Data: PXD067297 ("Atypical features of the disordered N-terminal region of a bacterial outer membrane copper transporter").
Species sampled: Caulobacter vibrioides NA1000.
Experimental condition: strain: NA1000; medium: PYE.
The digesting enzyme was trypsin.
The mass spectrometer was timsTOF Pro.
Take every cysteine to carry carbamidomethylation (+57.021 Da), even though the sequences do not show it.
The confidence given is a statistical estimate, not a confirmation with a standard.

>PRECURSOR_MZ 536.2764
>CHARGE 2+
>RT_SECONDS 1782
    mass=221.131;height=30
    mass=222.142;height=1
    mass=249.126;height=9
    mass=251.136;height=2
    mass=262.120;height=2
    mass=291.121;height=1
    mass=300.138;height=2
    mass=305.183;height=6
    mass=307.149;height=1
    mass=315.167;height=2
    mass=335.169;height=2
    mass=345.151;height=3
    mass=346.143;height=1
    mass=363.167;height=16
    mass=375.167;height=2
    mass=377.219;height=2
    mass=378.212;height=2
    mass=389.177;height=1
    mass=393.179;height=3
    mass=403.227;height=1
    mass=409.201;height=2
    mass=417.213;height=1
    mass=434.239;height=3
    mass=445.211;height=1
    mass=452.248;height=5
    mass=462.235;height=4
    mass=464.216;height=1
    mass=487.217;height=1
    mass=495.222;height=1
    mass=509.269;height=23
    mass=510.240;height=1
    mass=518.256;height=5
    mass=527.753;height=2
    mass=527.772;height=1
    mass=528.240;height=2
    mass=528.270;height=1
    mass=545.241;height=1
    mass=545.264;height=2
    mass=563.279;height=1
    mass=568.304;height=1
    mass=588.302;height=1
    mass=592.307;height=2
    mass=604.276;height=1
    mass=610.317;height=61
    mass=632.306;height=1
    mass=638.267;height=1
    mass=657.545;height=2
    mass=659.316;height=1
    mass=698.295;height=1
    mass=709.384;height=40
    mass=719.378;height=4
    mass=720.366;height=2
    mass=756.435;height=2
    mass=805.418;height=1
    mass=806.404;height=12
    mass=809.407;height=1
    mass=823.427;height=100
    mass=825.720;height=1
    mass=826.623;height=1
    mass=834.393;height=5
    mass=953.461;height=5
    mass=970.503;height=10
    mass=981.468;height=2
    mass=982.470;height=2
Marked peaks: 305.183: y3 +SAK; 452.248: y4 +F; 509.269: y5 +G; 610.317: y6 +T; 709.384: y7 +V; 823.427: y8 +N; 970.503: y9 +F; 249.126: b2 +TF; 363.167: b3 +N; 462.235: b4 +V; 563.279: b5 +T; 434.239: y4-H2O; 592.307: y6-H2O; 805.418: y8-H2O; 806.404: y8-NH3; 953.461: y9-NH3; 345.151: b3-H2O; 445.211: b4-NH3; 545.264: b5-H2O; 335.169: a3; 262.120: internal-FN; 315.167: internal-NVT
Peptide call: TFNVTGFSAK
Confidence: 99%
Modifications: none; Chemical formula: C49H74N12O15; Calculated mass: 1070.5397 Da; Matched intensity: 75%; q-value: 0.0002; Precursor neutral mass: 1070.538 Da; Peptide ends: one end was not made by the enzyme